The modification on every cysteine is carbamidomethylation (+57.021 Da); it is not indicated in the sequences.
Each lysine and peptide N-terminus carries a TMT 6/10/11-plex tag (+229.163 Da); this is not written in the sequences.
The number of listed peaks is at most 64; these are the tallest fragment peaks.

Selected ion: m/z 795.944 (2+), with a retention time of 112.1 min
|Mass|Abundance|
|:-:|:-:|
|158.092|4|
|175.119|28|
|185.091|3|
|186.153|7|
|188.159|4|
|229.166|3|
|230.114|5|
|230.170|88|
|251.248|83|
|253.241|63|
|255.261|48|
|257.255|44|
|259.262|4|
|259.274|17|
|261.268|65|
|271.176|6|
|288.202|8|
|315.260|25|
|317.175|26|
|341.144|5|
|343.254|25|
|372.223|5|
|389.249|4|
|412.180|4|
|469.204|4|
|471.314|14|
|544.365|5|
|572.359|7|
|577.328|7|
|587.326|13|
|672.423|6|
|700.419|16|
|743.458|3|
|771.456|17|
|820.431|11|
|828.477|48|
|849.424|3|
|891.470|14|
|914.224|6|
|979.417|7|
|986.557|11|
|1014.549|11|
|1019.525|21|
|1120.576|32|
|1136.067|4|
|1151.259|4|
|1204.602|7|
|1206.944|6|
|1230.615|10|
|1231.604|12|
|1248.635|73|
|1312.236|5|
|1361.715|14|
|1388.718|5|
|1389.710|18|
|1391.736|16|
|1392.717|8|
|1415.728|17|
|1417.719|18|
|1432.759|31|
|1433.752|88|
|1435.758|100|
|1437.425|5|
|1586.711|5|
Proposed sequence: IQTQAGWSTTLR, probability 99%
Matched intensity: 40% | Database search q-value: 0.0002 | Source protein: Solute carrier family 25 (Mitochondrial phosphate transporter), member 3 (MGAL_10B006256, A0A8B6FIW7) | Residues: 216-227 | Order not shown by the fragments: S8-T9
Annotated peaks:
175.119 → y1
288.202 → y2
389.249 → y3
577.328 → y5
820.431 → y7
891.470 → y8
1019.525 → y9
1120.576 → y10
1248.635 → y11
343.254 → b1
471.314 → b2
572.359 → b3
700.419 → b4
771.456 → b5
828.477 → b6
1014.549 → b7
158.092 → y1-17
271.176 → y2-17
372.223 → y3-17
1230.615 → y11-18
1231.604 → y11-17
315.260 → a1
544.365 → a3
672.423 → a4
743.458 → a5
986.557 → a7
230.170 → whole tag

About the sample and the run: Species sampled: Mytilus galloprovincialis. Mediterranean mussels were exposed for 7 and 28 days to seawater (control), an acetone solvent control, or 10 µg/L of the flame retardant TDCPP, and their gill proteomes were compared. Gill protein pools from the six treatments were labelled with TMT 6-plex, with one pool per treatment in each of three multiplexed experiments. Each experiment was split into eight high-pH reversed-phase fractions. enzyme=trypsin. Acquired on LTQ Orbitrap Elite.